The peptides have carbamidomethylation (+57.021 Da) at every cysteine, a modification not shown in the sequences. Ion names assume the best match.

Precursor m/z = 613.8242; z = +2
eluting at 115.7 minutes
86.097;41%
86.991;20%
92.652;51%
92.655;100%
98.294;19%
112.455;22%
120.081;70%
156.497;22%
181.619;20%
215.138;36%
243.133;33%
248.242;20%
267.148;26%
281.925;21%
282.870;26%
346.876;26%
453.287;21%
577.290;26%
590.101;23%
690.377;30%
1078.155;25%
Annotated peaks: 86.097 is imm(L/I), 120.081 is imm(F), 215.138 is a2, 243.133 is b2, 577.290 is y5, 690.377 is y6
Sequences that fit:
- EIFFLTDVSR, 90%
Molecular formula: C57H87N13O17; Monoisotopic mass: 1225.6343 Da; Matched intensity: 35%; Source protein: Calpain-1 catalytic subunit-like (LOC115565931, A0A671WT99); Protein positions: 604-613

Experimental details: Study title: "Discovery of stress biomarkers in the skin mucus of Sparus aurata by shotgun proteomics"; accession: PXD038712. Taxon: Sparus aurata. Conditions of this sample: material: skin mucus; treatment: hypoxia. Proteolytic enzyme: trypsin. Acquisition was done on Q Exactive.